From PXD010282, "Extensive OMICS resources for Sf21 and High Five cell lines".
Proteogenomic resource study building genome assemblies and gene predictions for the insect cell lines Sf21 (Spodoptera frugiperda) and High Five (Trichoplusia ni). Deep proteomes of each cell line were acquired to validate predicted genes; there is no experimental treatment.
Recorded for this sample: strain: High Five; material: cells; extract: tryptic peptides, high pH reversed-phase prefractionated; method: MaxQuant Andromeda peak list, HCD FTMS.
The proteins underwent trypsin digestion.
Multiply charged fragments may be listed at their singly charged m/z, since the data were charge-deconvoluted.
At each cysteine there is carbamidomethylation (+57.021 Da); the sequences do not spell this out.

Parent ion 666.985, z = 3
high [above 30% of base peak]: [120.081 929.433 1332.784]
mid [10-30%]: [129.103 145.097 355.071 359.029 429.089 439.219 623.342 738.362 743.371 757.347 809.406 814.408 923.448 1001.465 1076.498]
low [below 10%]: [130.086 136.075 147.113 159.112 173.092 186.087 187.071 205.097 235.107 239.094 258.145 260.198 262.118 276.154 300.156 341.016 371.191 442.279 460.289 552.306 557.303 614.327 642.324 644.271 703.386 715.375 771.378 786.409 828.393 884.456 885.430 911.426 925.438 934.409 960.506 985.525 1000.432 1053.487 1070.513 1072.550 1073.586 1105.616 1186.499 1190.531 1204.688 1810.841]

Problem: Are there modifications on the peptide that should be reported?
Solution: The answer is yes: deamidation on N5.

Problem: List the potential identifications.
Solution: TAIRN(+0.98)GEADFNADALYEK - almost certain

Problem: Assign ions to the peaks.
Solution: y_1 (147.113) | y_2 (276.154) | y_3 (439.219) | y_4 (552.306) | y_5 (623.342) | y_6 (738.362) | y_7 (809.406) | y_8 (923.448) | y_9 (1070.513) | b_2 (173.092) | b_4 (442.279) | b_5 (557.303) | b_6 (614.327) | b_7 (743.371) | b_8 (814.408) | b_9 (929.433) | b_10 (1076.498) | b_11 (1190.531) | y_1-H2O (129.103) | y_1-NH3 (130.086) | y_2-H2O (258.145) | y_9-NH3 (1053.487) | b_9-H2O (911.426) | a_2 (145.097) | a_7 (715.375) | a_8 (786.409) | internal NA (186.087) | internal GE (187.071) | internal FN (262.118) | internal DAL (300.156) | internal ADAL (371.191) | immonium F (120.081) | immonium Y (136.075)

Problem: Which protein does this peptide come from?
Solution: Calpain-7-like isoform X1 (LOC113498687, A0A7E5W1U8, Trichoplusia ni), residues 392 to 409.

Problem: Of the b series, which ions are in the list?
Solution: b2, b4, b5, b6, b7, b8, b9, b10 and b11.